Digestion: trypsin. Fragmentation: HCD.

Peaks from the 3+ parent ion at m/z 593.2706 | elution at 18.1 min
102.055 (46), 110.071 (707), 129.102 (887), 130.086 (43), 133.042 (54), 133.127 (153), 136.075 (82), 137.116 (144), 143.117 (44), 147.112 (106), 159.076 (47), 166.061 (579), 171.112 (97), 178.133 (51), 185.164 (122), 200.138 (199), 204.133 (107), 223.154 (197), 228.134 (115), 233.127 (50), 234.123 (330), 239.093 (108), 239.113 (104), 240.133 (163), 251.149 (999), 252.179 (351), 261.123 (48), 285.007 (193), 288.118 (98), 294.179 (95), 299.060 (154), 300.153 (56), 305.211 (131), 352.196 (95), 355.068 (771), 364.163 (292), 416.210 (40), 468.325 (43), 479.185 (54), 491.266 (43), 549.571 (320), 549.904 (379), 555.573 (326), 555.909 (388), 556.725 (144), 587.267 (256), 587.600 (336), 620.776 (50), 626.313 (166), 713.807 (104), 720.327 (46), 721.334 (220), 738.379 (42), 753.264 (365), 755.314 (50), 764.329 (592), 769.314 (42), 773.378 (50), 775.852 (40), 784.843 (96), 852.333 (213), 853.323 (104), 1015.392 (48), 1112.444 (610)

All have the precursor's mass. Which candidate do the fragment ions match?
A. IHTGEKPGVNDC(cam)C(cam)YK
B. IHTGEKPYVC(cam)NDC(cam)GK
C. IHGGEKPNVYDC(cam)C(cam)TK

B

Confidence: 99%
Peak annotations: [(102.055, "imm E"), (110.071, "imm H"), (129.102, "y1-H2O"), (130.086, "y1-NH3"), (133.042, "imm C(cam)"), (136.075, "imm Y"), (147.112, "y1"), (159.076, "internal TG"), (204.133, "y2"), (223.154, "a2"), (233.127, "internal PY-CO"), (239.113, "internal HT"), (251.149, "b2"), (261.123, "internal PY"), (288.118, "y5-H2O++"), (352.196, "b3"), (364.163, "y3"), (416.210, "internal TGEK"), (479.185, "y4"), (555.573, "y14+++"), (555.909, "y14+++ isotope"), (556.725, "y9++"), (587.267, "precursor-H2O+++"), (587.600, "precursor-H2O+++ isotope"), (620.776, "y10++"), (713.807, "y12++"), (753.264, "y6"), (764.329, "y13++"), (852.333, "y7"), (1015.392, "y8"), (1112.444, "y9")]